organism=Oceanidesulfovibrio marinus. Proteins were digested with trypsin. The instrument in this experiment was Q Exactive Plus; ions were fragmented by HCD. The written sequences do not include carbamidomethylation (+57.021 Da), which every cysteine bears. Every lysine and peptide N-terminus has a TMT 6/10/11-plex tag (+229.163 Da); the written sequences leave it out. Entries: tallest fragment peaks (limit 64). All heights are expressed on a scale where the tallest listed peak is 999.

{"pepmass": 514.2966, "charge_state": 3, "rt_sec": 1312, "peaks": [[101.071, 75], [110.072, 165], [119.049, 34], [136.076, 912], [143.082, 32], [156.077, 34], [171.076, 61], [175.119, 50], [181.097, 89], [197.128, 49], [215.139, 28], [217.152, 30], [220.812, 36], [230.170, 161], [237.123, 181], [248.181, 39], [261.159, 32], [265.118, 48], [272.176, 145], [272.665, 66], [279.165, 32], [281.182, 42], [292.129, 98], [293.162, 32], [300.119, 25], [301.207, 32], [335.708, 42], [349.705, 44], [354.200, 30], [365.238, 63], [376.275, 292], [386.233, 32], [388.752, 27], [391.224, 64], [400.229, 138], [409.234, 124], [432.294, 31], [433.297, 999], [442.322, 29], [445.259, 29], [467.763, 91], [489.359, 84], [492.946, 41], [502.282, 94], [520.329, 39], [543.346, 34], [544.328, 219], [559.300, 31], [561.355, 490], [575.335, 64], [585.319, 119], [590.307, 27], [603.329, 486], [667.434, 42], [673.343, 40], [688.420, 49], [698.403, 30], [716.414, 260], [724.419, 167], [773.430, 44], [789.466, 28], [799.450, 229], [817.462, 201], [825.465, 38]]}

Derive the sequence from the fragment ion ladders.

Precursor: m/z 514.2966; charge: 3+; neutral mass: 1539.868 Da.

y ladder from the C-terminus, baseline water + proton = 19.018:
y1 376.275: +357.257 = K(+229.16)
y2 433.297: +57.022 = G
y3 561.355: +128.058 = Q
y4 724.419: +163.064 = Y
y5 825.465: +101.046 = T
Gap from the last y ion to MH+: 715.41 = a gap of unknown composition

The b-ion series, read from the N-terminus, with a start of 1.007 (one proton):
b1 301.207: +300.200 = A with the terminal +229.16
b3 445.259: +144.052 = possibly G + S
b4 502.282: +57.023 = G
b5 603.329: +101.047 = T
b6 716.414: +113.085 = L/I
b7 817.462: +101.048 = T

These singly charged ions give only part of the sequence: A[144.052]GTLTYQGK. Read L as L or I.

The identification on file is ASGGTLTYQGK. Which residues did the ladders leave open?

144.052 = SG (calculated 144.053)
The peptide's calculated mass is 1539.866 Da.

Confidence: 99%
Fragment annotation: {"433.297": "y2", "136.076": "Imm-Y", "561.355": "y3", "603.329": "b5", "376.275": "y1", "716.414": "b6", "799.450": "b7-H2O", "544.328": "y3-NH3", "817.462": "b7", "237.123": "int TY-CO", "724.419": "y4", "230.170": "intact tag", "585.319": "b5-H2O", "292.129": "int YQ", "502.282": "b4", "101.071": "Imm-Q", "272.665": "y3-NH3++", "575.335": "a5", "688.420": "a6", "197.128": "int TL-H2O", "265.118": "int TY", "281.182": "y3++", "825.465": "y5", "543.346": "y3-H2O", "301.207": "b1", "354.200": "y4-NH3++", "698.403": "b6-H2O", "217.152": "y2++", "445.259": "b3", "789.466": "a7", "215.139": "int TL"}